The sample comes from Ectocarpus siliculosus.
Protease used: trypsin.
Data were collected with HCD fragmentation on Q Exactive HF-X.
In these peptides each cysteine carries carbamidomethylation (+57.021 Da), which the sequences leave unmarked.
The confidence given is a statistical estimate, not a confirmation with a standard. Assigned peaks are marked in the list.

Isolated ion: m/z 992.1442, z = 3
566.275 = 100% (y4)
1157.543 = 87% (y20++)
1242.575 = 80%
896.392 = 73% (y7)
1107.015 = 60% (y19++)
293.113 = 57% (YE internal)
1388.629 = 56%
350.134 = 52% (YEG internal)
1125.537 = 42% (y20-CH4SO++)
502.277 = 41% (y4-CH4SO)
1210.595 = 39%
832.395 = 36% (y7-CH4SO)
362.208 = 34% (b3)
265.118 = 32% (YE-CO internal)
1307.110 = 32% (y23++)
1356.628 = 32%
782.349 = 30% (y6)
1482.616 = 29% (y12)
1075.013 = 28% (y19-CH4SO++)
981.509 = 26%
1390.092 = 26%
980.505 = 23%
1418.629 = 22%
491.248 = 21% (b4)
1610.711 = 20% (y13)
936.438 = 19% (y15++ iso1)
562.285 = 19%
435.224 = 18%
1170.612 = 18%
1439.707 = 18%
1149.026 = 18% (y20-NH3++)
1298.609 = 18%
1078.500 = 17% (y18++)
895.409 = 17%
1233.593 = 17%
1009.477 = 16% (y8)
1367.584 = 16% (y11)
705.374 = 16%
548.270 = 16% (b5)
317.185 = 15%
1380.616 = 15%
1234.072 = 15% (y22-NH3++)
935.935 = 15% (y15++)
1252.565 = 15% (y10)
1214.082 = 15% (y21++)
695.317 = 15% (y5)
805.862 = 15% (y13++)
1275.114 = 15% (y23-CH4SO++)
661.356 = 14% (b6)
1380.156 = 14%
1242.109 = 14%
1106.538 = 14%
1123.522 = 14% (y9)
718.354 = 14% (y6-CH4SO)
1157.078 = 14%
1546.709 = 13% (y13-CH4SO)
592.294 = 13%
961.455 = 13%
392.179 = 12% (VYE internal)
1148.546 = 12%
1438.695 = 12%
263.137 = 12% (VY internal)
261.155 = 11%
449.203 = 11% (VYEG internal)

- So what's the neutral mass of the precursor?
  2973.411 Da; that is (m/z − 1.00728) times 3.

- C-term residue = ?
  R, arginine.

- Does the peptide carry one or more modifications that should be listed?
  Yes. Reportable: deamidation on Q22 and oxidation on M25.

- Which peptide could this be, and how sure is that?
  VVYEGLTGGLDFLKDDENINSQ(+0.98)PFM(+15.99)R
Match confidence: 0.90
Other contenders: VVYEGLTGGLDFLKDDENINSQ(+0.98)P(+15.99)FMR (0.05)
Too few site-determining ions to place the modification firmly.

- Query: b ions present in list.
  b3, b4, b5 and b6.